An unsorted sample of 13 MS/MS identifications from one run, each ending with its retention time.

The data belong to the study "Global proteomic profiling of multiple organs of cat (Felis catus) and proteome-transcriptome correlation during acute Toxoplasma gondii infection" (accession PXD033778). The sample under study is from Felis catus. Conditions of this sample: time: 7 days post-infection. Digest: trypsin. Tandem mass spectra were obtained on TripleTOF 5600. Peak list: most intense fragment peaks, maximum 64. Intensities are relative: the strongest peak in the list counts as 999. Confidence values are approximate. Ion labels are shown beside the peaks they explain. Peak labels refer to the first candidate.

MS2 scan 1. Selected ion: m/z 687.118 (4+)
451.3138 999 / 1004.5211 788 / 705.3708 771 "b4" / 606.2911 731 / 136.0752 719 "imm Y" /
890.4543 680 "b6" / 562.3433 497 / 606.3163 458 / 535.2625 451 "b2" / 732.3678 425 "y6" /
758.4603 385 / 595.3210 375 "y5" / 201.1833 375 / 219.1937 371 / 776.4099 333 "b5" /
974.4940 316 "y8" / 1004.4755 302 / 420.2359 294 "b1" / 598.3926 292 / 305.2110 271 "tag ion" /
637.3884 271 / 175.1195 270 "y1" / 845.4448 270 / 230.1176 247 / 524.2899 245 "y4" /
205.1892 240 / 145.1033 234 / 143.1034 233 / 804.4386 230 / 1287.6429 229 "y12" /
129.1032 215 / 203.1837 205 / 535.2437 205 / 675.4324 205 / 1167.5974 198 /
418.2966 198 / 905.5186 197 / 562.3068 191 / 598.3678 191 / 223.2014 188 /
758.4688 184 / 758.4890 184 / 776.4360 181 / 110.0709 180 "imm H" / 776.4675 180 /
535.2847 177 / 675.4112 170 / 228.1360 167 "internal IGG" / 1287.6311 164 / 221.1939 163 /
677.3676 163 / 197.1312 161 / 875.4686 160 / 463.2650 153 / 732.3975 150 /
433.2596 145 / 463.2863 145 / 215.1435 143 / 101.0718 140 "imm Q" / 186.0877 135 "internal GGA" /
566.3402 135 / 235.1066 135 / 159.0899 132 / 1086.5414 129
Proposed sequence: (itraq8)-DDAVANLTQLIGGAQELHAYSVR
Posterior probability: 99%
RT: 49.2 min

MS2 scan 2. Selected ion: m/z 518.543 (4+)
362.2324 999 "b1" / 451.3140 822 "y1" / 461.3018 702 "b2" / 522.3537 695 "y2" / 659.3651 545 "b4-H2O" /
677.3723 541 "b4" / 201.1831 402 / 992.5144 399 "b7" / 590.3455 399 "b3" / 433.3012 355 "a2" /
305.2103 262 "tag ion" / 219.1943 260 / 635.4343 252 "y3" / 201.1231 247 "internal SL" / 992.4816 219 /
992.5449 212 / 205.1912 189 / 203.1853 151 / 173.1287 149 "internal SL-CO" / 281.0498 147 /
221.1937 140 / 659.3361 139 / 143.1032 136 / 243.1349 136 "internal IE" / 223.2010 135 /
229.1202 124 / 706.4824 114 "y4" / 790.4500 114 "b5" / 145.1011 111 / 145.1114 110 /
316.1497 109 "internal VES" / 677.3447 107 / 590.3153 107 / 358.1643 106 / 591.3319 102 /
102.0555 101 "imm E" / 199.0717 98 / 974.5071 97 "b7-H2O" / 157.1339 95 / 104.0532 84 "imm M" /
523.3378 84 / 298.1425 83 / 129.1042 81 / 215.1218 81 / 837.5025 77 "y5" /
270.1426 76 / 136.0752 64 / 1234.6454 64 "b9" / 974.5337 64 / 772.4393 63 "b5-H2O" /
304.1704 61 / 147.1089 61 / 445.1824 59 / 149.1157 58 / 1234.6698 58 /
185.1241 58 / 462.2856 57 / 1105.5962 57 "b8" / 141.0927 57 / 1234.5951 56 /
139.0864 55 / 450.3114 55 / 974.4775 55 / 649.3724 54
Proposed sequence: (itraq8)-GVESLSDIEMALAK(itraq8)
Posterior probability: 99%
RT: 46.3 min

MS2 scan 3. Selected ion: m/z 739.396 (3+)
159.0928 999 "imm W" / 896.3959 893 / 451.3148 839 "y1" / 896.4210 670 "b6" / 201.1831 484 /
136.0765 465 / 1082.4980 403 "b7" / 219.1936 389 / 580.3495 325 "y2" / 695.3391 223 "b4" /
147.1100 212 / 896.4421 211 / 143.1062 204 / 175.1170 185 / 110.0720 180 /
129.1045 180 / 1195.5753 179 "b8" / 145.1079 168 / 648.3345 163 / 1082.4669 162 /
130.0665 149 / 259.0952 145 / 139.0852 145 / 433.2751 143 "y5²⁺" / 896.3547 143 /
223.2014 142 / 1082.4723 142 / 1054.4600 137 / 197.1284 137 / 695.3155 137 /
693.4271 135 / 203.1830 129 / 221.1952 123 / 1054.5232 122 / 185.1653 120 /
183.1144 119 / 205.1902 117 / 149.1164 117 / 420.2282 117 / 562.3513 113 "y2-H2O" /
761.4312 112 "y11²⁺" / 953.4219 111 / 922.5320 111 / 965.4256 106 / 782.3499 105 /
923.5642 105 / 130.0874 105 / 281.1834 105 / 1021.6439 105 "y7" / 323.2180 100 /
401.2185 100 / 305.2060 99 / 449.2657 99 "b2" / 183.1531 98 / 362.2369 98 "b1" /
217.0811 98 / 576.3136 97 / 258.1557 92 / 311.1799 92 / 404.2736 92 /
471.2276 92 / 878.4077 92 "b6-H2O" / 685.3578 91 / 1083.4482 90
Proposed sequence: (itraq8)-GSMDSNWIVGATLEK(itraq8)
Posterior probability: 99%
RT: 40.1 min

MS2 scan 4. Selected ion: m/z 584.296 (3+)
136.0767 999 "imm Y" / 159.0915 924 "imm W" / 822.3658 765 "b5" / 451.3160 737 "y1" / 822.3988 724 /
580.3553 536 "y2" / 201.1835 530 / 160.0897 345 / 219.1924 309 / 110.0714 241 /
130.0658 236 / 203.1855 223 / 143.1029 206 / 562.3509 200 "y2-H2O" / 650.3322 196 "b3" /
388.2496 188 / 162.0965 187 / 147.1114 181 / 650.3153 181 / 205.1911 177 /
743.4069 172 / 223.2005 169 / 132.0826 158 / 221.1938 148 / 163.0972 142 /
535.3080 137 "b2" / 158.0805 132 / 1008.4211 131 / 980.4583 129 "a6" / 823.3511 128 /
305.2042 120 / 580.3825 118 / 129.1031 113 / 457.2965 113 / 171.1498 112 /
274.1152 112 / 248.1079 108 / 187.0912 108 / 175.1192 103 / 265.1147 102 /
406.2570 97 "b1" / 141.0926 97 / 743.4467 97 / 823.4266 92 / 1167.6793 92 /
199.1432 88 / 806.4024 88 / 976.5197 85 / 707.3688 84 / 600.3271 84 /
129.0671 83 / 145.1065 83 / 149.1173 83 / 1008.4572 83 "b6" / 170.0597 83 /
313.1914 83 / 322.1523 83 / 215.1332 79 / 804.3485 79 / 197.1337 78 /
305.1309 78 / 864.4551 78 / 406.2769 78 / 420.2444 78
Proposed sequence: (itraq8)-TEDGDWYEK(itraq8)
Posterior probability: 99%
RT: 25.2 min

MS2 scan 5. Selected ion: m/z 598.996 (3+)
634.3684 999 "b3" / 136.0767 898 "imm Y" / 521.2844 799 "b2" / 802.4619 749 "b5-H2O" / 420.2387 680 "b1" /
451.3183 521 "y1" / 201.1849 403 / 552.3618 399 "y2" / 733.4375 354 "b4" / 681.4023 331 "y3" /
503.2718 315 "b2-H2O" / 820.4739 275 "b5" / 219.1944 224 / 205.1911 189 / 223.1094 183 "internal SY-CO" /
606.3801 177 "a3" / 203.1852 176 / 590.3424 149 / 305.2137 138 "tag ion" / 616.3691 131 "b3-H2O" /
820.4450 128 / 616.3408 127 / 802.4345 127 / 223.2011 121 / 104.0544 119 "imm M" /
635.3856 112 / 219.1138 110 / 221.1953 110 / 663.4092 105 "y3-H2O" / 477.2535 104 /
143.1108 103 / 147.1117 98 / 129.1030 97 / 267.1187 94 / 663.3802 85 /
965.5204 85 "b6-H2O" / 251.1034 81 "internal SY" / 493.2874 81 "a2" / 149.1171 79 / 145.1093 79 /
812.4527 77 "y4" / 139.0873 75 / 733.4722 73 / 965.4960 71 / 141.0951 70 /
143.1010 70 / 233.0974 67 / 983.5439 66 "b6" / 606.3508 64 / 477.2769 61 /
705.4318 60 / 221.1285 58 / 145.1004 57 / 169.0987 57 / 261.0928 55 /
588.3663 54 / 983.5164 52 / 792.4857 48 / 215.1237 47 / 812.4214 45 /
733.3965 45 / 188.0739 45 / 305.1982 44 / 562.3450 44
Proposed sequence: (itraq8)-DTLVSYMETK(itraq8)
Posterior probability: 99%
RT: 35.1 min

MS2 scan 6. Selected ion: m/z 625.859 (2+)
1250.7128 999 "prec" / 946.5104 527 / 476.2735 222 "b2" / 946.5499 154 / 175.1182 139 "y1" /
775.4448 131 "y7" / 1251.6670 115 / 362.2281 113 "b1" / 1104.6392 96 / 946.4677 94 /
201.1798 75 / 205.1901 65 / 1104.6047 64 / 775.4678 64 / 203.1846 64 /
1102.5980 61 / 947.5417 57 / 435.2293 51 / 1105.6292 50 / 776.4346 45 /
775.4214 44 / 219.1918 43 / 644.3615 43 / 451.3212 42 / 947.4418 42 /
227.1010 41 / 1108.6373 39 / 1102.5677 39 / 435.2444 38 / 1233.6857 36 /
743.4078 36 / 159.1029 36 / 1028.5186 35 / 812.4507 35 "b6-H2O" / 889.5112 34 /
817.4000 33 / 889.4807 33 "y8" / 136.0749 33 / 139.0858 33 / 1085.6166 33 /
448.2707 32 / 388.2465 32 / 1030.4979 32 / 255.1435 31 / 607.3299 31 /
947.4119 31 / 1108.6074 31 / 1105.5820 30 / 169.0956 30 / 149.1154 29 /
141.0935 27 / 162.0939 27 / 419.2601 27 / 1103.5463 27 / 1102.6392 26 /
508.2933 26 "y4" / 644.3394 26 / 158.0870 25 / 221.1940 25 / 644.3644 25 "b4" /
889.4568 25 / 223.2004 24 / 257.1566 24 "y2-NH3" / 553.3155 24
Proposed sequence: (itraq8)-GNPAVSFVR
Posterior probability: 99%
RT: 24.6 min

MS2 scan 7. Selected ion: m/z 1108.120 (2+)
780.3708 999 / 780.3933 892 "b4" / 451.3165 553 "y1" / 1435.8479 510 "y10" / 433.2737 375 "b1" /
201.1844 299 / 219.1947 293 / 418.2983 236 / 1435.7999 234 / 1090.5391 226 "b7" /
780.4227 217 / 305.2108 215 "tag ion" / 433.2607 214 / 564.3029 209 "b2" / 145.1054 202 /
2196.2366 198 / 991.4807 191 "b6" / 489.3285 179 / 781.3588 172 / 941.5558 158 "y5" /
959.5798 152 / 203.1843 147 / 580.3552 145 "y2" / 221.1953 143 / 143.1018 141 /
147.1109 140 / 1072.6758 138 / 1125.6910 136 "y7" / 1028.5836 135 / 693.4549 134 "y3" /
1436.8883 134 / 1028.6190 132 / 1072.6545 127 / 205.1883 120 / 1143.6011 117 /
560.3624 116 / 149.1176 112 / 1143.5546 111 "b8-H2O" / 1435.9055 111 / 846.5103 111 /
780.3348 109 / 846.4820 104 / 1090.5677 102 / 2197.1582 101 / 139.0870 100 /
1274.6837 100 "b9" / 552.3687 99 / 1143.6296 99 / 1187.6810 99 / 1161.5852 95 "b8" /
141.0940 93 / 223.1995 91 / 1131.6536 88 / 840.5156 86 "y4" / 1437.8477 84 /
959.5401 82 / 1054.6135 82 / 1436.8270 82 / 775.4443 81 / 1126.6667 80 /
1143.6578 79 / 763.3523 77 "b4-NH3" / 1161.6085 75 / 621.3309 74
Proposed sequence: (itraq8)-QMTDPNVALTFLEK(itraq8)
Posterior probability: 90%
RT: 44.4 min

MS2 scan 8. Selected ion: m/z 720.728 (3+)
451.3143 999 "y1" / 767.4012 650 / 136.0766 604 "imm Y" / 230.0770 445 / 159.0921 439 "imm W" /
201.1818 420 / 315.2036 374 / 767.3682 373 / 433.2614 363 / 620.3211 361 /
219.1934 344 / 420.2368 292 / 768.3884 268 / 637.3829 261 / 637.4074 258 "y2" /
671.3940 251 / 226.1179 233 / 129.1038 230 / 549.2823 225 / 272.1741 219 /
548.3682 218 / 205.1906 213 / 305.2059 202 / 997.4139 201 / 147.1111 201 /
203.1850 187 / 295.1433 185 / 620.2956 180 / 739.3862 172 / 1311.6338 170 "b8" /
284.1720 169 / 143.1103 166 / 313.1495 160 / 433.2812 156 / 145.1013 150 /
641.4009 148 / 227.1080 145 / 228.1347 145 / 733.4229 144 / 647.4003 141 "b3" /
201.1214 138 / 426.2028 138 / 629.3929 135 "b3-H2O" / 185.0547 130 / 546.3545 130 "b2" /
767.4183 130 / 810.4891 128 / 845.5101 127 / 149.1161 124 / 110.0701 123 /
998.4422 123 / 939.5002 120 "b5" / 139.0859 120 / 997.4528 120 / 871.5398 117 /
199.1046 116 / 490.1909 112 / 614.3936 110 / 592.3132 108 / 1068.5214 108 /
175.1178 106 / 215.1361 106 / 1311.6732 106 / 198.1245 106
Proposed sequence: (itraq8)-QLTYEEQDLVWK(itraq8)
Posterior probability: 99%
RT: 37.4 min

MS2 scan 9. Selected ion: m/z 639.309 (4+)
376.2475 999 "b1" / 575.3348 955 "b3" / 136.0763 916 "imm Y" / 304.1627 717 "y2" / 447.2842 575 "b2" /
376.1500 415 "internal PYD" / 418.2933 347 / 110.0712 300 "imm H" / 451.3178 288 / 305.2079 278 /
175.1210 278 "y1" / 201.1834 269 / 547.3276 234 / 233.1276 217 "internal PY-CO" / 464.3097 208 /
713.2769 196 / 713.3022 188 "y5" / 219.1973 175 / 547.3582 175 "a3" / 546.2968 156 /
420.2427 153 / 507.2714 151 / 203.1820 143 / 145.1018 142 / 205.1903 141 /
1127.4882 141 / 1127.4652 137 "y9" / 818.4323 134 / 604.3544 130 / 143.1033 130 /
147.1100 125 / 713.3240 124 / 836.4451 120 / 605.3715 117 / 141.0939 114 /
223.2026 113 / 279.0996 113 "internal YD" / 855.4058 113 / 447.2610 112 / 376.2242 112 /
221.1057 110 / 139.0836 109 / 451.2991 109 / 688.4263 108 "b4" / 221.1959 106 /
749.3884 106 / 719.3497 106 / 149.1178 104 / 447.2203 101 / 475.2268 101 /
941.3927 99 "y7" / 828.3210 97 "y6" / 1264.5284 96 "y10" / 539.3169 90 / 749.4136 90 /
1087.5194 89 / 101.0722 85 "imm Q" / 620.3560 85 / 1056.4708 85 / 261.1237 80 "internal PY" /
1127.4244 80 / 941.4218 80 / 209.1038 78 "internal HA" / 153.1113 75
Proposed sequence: (itraq8)-AAQLPYDVQHADIDYMDER
Posterior probability: 99%
RT: 37.0 min

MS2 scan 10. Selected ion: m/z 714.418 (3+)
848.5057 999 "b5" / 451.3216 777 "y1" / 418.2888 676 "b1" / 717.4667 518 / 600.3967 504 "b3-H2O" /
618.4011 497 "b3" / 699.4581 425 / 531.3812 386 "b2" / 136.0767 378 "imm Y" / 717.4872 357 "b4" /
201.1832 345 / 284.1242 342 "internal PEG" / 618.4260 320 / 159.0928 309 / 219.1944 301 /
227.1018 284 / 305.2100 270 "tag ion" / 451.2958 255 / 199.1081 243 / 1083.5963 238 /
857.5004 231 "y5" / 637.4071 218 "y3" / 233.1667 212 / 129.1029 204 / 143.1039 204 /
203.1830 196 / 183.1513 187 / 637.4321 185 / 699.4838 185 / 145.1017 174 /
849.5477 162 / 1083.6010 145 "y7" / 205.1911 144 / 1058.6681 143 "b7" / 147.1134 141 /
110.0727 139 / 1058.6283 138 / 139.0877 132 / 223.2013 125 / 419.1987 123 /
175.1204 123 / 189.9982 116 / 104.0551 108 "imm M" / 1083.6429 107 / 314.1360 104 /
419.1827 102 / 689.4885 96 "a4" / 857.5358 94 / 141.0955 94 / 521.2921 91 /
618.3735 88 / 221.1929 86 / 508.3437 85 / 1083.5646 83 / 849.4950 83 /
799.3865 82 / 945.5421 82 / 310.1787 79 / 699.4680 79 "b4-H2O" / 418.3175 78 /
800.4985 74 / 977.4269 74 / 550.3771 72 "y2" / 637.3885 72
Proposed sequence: (itraq8)-LLSVMPIPEGYSVK(itraq8)
Posterior probability: 99%
RT: 48.4 min

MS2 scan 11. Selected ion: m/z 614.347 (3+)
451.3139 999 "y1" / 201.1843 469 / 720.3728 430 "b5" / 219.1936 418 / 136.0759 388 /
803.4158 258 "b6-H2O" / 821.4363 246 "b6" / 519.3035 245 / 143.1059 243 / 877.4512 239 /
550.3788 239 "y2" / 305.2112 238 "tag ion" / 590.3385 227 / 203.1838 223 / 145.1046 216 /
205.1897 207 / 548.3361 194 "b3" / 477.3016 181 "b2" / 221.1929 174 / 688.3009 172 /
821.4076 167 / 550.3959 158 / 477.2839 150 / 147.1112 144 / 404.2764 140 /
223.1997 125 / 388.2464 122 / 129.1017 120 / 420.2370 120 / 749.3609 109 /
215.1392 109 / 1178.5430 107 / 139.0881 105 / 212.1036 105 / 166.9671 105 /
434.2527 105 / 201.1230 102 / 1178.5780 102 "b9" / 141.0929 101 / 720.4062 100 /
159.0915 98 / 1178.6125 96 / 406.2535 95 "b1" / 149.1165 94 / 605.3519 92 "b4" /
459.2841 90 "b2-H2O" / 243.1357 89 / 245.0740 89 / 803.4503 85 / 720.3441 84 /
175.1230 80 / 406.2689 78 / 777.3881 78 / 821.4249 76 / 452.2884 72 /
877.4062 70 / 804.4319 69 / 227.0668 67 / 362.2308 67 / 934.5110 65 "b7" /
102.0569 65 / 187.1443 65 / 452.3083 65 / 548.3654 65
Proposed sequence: (itraq8)-TAAGDTLEDLVK(itraq8)
Posterior probability: 90%
RT: 34.7 min

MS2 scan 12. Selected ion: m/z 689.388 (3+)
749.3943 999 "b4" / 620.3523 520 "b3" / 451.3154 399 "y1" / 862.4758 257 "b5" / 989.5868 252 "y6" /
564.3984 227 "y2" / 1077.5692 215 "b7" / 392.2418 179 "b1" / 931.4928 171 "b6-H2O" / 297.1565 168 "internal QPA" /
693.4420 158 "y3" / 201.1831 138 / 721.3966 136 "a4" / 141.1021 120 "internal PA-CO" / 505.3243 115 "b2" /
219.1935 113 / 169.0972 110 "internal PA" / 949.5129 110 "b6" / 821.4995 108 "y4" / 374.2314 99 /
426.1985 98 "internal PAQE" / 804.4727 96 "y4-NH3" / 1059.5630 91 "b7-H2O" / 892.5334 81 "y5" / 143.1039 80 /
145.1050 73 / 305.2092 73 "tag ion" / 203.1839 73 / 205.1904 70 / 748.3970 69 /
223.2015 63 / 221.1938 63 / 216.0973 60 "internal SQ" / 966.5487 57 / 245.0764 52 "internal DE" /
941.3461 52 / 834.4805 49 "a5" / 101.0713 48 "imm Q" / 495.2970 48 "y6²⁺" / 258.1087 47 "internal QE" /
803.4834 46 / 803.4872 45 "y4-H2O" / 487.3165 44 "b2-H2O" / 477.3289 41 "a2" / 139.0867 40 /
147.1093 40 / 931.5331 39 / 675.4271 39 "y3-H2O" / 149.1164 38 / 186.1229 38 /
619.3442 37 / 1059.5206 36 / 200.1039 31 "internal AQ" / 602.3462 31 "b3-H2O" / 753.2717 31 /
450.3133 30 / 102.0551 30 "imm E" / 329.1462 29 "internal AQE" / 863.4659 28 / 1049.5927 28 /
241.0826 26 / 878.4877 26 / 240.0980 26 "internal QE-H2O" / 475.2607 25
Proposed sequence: (itraq8)-SLDEISQPAQELK(itraq8)
Posterior probability: 99%
RT: 30.9 min

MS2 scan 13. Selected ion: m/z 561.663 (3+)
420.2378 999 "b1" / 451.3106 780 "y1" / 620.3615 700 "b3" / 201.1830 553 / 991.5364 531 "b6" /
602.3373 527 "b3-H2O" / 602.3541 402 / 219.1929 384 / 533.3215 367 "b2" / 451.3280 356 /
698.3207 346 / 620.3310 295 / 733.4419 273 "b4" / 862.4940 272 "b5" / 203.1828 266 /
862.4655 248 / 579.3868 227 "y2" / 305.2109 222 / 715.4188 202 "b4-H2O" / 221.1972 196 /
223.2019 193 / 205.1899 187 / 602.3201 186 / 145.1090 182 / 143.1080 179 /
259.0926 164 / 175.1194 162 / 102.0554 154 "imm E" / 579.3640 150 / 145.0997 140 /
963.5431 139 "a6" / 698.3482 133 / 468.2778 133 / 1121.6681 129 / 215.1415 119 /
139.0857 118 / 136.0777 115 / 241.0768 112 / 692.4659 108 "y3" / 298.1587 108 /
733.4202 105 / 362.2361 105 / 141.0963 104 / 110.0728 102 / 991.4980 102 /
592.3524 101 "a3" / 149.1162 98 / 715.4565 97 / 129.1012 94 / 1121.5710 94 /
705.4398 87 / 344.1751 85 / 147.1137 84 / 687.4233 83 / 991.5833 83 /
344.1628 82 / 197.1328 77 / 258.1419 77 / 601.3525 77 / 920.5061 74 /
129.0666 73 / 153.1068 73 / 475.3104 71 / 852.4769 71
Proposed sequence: (itraq8)-DLSLEEIQK(itraq8)
Posterior probability: 99%
RT: 30.5 min